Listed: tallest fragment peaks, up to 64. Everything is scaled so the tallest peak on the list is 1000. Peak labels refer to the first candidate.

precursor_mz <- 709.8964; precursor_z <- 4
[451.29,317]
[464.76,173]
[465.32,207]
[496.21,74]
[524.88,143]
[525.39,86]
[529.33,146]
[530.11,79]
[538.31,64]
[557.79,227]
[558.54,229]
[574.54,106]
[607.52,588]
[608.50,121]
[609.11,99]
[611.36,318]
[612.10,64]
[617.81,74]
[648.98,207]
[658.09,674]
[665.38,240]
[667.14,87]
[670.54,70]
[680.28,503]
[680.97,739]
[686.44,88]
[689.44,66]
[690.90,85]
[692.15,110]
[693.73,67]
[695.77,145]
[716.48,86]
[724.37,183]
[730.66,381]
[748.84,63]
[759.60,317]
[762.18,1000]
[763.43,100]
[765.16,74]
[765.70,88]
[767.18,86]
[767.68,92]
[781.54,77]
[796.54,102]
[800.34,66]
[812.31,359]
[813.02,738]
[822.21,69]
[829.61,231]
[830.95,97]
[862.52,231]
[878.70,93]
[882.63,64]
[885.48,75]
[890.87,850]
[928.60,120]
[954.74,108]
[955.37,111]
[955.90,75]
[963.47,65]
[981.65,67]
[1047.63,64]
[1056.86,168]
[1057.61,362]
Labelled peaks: 451.29 y1 +K[+304.2071] | 538.31 y2 +S | 724.37 y3 +W | 680.28 y9^2 | 762.18 y10^2 +Y | 812.31 y11^2 +T | 890.87 y13^2 +GV | 955.37 y14^2 +E | 716.48 b4 | 829.61 b5 +L | 928.60 b6 +V | 1057.61 b7 +E | 658.09 b10^2 +GVT | 648.98 b10-H2O^2 | 730.66 b11-H2O^2
Ranked matches:
- [+304.2071]-ILQGLVEGVTYPAC[+57.0215]HGIWSK[+304.2071] (confidence 99%)
PTMs: a TMTpro tag on the N-terminus, carbamidomethylation on C14 and a TMTpro tag on K20 | Chemical formula: C118[13C]14H208N28[15N]4O34S | Share of listed intensity explained: 42% | Backbone bonds with an ion: 10 of 19 | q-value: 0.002 | Measured neutral mass: 2835.556 Da | Order not fixed by the main ion series: I1-G4, G8-V9, P12-I17

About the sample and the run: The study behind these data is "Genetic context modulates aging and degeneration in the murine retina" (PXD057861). Sample from Mus musculus. Recorded for this sample: material: retina; mixed conditions: nine mouse strains at 4, 12 and 18 months, both sexes, plus pooled carrier channel. Protease for the digest: trypsin. Instrument: Orbitrap Eclipse, CID. Low-resolution MS/MS; allow 0.5 m/z on fragment masses.